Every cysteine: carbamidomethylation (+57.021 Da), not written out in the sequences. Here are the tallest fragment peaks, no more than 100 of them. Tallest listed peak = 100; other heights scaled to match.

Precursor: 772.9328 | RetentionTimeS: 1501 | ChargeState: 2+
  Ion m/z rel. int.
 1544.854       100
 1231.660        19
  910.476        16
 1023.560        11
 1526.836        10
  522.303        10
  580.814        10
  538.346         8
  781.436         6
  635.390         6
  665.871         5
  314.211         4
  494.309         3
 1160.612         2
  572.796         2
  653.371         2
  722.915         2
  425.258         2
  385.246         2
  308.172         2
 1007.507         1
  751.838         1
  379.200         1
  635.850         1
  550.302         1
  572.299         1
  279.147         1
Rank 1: TLVAHIEQDIHLR (high)
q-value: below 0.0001; Protein: Antiviral innate immune response effector IFIT1 (Ifit1, Q64282); Taxon: Mus musculus; Neutral mass: 1543.851 Da; Order taken from the database: T1-L2, H11-R13
Interpreted peaks:
1544.854  p
1231.660  y10
910.476  y7
1023.560  y8
522.303  b5
580.814  y9++
538.346  y4
781.436  y6
635.390  b6
665.871  y11++
314.211  b3
494.309  a5
1160.612  y9
653.371  y5
425.258  y3
385.246  b4
308.172  VAH internal
1007.507  b9
572.299  y9-NH3++

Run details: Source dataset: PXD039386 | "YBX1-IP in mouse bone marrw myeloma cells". Taxon: Mus musculus. The sample: material: bone marrow myeloma cells; treatment: immunoprecipitation with anti-YBX1 antibody; extract: YBX1 immunoprecipitate, in-gel trypsin digest. Enzymatic digestion was performed using trypsin. Tandem mass spectra were obtained on Q Exactive HF by means of CID fragmentation.